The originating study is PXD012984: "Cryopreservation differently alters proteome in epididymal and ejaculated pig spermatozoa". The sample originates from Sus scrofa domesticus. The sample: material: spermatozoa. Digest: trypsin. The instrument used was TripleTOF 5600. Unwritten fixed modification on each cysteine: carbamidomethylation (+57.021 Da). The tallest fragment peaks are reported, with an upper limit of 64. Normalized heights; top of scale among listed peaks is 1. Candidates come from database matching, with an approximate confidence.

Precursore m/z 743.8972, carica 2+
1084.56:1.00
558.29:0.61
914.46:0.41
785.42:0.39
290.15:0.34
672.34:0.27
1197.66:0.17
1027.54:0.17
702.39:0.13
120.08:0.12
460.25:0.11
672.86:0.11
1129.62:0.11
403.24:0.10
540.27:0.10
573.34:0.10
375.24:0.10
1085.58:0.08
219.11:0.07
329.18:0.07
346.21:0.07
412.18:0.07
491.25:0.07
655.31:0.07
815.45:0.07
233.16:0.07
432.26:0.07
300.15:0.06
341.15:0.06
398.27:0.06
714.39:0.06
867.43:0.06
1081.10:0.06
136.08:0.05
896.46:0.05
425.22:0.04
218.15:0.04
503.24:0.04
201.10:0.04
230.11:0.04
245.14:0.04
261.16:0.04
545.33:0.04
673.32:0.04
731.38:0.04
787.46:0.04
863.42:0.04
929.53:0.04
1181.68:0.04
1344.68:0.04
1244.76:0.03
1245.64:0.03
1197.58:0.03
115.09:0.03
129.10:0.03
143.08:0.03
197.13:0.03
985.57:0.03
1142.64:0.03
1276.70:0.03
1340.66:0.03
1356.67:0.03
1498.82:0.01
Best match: AAFLGLELNPDQAK
Certainty: 0.99
PTMs: none
Error: -1.9 ppm
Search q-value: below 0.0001
Order not fixed by the main ion series: P10-D11
Assigned peaks:
imm. F: 120.08
y1-H2O: 129.10
b2: 143.08
y2: 218.15
AF internal: 219.11
b3: 290.15
y3-NH3: 329.18
y3: 346.21
b4: 403.24
PDQA internal: 412.18
a5: 432.26
b5: 460.25
y5: 558.29
b6: 573.34
y6-NH3: 655.31
y6: 672.34
y12^2: 672.86
b7: 702.39
y7: 785.42
b8: 815.45
y8-H2O: 896.46
y8: 914.46
b9: 929.53
y9: 1027.54
y10: 1084.56
y11: 1197.66
b13: 1340.66